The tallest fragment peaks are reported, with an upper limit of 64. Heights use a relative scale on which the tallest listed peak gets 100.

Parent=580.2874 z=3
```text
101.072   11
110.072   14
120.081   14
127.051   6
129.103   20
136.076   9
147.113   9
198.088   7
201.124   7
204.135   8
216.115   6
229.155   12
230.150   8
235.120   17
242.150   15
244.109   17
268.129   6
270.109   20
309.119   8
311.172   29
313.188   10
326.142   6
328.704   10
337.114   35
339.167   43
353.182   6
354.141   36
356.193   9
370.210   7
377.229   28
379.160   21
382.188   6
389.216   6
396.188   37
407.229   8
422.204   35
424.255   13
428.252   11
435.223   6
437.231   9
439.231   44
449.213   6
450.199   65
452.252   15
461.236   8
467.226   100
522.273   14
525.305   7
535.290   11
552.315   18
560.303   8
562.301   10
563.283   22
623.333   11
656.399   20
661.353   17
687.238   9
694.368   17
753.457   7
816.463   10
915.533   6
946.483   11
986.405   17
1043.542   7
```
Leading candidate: WLHSMTDDPPTTKPL
Match confidence: 65%
Measured neutral mass: 1737.840 Da
Annotation:
```text
101.072   11 [unknown]
110.072   14 [Imm-H]
120.081   14 [unknown]
127.051   6 [unknown]
129.103   20 [unknown]
136.076   9 [unknown]
147.113   9 [unknown]
198.088   7 [unknown]
201.124   7 [unknown]
204.135   8 [unknown]
216.115   6 [unknown]
229.155   12 [y2]
230.150   8 [unknown]
235.120   17 [unknown]
242.150   15 [unknown]
244.109   17 [unknown]
268.129   6 [unknown]
270.109   20 [unknown]
309.119   8 [unknown]
311.172   29 [unknown]
313.188   10 [unknown]
326.142   6 [unknown]
328.704   10 [y6^2+]
337.114   35 [unknown]
339.167   43 [unknown]
353.182   6 [unknown]
354.141   36 [unknown]
356.193   9 [unknown]
370.210   7 [unknown]
377.229   28 [y7^2+]
379.160   21 [unknown]
382.188   6 [unknown]
389.216   6 [unknown]
396.188   37 [unknown]
407.229   8 [unknown]
422.204   35 [unknown]
424.255   13 [unknown]
428.252   11 [unknown]
435.223   6 [unknown]
437.231   9 [b3]
439.231   44 [unknown]
449.213   6 [unknown]
450.199   65 [unknown]
452.252   15 [unknown]
461.236   8 [unknown]
467.226   100 [unknown]
522.273   14 [unknown]
525.305   7 [unknown]
535.290   11 [unknown]
552.315   18 [unknown]
560.303   8 [unknown]
562.301   10 [unknown]
563.283   22 [unknown]
623.333   11 [unknown]
656.399   20 [y6]
661.353   17 [unknown]
687.238   9 [unknown]
694.368   17 [unknown]
753.457   7 [y7]
816.463   10 [unknown]
915.533   6 [unknown]
946.483   11 [unknown]
986.405   17 [b8]
1043.542   7 [unknown]
```

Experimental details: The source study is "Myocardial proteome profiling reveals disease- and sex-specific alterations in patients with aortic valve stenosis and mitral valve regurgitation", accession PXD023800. Organism: Homo sapiens. Sample conditions: run type: pooled QC; method: Q Exactive HF-X, label-free data-dependent acquisition, unfractionated. Enzyme: trypsin. Method used for fragmentation: HCD.